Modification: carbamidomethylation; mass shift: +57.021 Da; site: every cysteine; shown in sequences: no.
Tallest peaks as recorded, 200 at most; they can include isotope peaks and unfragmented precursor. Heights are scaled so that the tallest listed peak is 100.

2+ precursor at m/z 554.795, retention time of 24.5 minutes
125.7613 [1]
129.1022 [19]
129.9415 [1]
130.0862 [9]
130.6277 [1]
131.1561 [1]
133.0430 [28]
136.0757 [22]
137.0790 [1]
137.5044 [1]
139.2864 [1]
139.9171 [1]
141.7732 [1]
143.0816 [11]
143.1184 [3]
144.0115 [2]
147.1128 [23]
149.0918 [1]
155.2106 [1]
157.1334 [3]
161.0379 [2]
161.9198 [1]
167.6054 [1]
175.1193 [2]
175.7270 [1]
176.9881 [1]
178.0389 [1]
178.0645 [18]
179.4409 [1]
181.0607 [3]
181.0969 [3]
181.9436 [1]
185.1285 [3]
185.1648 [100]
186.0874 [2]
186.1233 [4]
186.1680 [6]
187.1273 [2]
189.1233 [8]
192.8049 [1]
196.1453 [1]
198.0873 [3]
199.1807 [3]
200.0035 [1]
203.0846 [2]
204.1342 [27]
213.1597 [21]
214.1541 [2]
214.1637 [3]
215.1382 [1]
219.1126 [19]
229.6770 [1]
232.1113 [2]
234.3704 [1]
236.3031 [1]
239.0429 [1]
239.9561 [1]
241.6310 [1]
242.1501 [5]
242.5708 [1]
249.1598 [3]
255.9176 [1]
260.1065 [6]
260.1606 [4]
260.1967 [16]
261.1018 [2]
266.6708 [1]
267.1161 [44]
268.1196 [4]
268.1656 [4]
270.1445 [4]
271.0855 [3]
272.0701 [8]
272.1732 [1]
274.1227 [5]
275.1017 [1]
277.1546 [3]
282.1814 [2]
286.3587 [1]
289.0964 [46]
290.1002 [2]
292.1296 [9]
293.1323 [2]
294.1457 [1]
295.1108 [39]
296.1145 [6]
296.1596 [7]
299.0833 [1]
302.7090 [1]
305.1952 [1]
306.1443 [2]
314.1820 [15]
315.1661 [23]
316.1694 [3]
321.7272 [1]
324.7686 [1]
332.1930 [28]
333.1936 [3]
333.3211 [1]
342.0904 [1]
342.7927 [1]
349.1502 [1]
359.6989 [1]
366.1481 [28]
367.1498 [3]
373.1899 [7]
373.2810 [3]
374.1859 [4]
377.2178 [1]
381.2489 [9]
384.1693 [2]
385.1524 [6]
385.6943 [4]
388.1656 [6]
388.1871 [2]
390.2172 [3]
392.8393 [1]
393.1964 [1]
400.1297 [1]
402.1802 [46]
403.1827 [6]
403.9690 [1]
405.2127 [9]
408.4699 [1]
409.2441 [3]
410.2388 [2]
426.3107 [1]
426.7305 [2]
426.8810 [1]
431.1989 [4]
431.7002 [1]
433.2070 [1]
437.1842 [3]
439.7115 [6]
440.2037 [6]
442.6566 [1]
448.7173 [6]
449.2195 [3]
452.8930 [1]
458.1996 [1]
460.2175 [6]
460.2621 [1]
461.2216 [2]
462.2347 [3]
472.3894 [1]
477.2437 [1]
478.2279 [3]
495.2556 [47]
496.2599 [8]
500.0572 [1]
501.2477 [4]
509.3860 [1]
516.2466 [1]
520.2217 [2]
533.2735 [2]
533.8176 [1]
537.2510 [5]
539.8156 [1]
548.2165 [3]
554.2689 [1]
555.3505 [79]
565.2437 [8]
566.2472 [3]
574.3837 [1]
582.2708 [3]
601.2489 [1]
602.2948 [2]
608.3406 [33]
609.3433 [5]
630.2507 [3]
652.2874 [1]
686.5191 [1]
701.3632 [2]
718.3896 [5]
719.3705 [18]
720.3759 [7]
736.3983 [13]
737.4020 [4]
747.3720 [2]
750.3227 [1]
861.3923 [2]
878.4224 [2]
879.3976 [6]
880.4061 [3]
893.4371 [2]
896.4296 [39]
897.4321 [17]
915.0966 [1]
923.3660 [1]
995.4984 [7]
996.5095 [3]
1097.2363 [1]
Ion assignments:
| m/z | ion |
|---|---|
| 147.1128 | y1 |
| 204.1342 | y2 |
| 332.1930 | y3 |
| 495.2556 | y4 |
| 608.3406 | y5 |
| 736.3983 | y6 |
| 896.4296 | y7 |
| 448.7173 | y7(2+) |
| 995.4984 | y8 |
| 213.1597 | b2 |
| 373.1899 | b3 |
| 501.2477 | b4 |
| 129.1022 | y1-H2O |
| 130.0862 | y1-NH3 |
| 186.1233 | y2-H2O |
| 314.1820 | y3-H2O |
| 315.1661 | y3-NH3 |
| 477.2437 | y4-H2O |
| 478.2279 | y4-NH3 |
| 296.1596 | y5-NH3(2+) |
| 719.3705 | y6-NH3 |
| 879.3976 | y7-NH3 |
| 440.2037 | y7-NH3(2+) |
| 185.1648 | a2 |
| 186.0874 | QG internal |
| 214.1541 | QL-CO internal |
| 232.1113 | VC-CO internal |
| 242.1501 | QL internal |
| 249.1598 | LY-CO internal |
| 260.1065 | VC internal |
| 261.1018 | CQ-CO internal |
| 277.1546 | LY internal |
| 289.0964 | CQ internal |
| 292.1296 | YQ internal |
| 349.1502 | YQG internal |
| 388.1656 | VCQ internal |
| 402.1802 | CQL internal |
| 405.2127 | QLY internal |
| 462.2347 | LYQG internal |
| 533.2735 | QLYQ internal |
| 565.2437 | CQLY internal |
| 133.0430 | Imm-C(cam) |
| 136.0757 | Imm-Y |
| 137.0790 | Imm-Y isotope |
| 186.1680 | a2 isotope |
| 214.1637 | b2 isotope |
| 290.1002 | CQ internal isotope |
| 293.1323 | YQ internal isotope |
| 316.1694 | y3-NH3 isotope |
| 333.1936 | y3 isotope |
| 403.1827 | CQL internal isotope |
| 449.2195 | y7(2+) isotope |
| 496.2599 | y4 isotope |
| 566.2472 | CQLY internal isotope |
| 609.3433 | y5 isotope |
| 720.3759 | y6-NH3 isotope |
| 737.4020 | y6 isotope |
| 880.4061 | y7-NH3 isotope |
| 897.4321 | y7 isotope |
| 996.5095 | y8 isotope |
Best match: LVCQLYQGK (99%)
Mods: only the fixed ones; Elemental formula: C49H81N13O14S; Monoisotopic mass: 1107.5747 Da; Intensity explained: 59%; Bond coverage: 8 of 8; From protein: Gamma-interferon-inducible lysosomal thiol reductase (IFI30, P13284); Position in protein: 224-232; Organism: Homo sapiens; Residues whose order the peaks leave open: none

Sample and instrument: Sample: Homo sapiens. Conditions of this sample: clinical group: histologically normal; time: adult; material: monocytes; extract: basic reversed-phase peptide fractionation; method: basic reversed-phase fractionation, LTQ Orbitrap Elite; fraction: 21. Acquired with HCD fragmentation.